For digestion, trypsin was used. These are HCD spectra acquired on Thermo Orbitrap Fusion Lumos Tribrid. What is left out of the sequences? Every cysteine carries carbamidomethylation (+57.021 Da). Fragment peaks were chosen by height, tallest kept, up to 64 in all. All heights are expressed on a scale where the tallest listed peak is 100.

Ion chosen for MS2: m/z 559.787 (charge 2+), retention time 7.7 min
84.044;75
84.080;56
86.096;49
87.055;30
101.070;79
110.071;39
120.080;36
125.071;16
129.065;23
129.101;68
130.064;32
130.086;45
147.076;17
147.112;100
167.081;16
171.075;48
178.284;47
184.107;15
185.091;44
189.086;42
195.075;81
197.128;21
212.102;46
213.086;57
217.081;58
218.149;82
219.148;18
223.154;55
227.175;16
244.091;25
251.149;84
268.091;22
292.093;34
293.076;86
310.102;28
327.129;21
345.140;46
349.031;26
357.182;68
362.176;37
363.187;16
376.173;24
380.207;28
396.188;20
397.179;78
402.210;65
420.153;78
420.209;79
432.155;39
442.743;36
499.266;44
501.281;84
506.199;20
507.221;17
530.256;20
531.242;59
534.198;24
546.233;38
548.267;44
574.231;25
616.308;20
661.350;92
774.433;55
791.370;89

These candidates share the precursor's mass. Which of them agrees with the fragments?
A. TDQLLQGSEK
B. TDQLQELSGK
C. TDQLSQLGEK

Candidate A, TDQLLQGSEK. Matched b and y ion counts: 8 for A, 5 for B and 5 for C.

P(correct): 0.99
Labelled peaks: y1+ (147.11) | y3+ (363.19) | y4+ (420.21) | y5+ (548.27) | y6+ (661.35) | y7+ (774.43) | b2+ (217.08) | b3+ (345.14) | y1-H2O+ (129.10) | y1-NH3+ (130.09) | y5-H2O+ (530.26) | y5-NH3+ (531.24) | y8-H2O++ (442.74) | b3-H2O+ (327.13) | a2+ (189.09) | immonium E-H2O (84.04) | immonium K-NH3 (84.08) | immonium L/I (86.10) | immonium Q (101.07)